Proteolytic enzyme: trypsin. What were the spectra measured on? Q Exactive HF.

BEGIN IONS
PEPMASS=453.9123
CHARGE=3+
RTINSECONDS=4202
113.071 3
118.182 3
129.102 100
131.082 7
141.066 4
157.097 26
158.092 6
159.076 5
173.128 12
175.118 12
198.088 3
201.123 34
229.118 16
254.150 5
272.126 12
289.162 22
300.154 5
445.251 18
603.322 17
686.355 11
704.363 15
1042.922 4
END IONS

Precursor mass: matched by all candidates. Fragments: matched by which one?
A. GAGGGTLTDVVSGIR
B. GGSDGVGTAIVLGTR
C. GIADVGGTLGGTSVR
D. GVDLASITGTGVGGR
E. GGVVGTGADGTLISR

D, GVDLASITGTGVGGR.

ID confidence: 99%
What each peak is: {"a2": 129.102, "int(AS-28)": 131.082, "int(AS-18)": 141.066, "b2": 157.097, "y1-17": 158.092, "int(AS)": 159.076, "int(SI-28)": 173.128, "y1": 175.118, "int(SI)": 201.123, "int(DL)": 229.118, "b3": 272.126, "y3": 289.162, "int(DLA)": 300.154, "y5": 445.251, "y7": 603.322, "y8-18": 686.355, "y8": 704.363}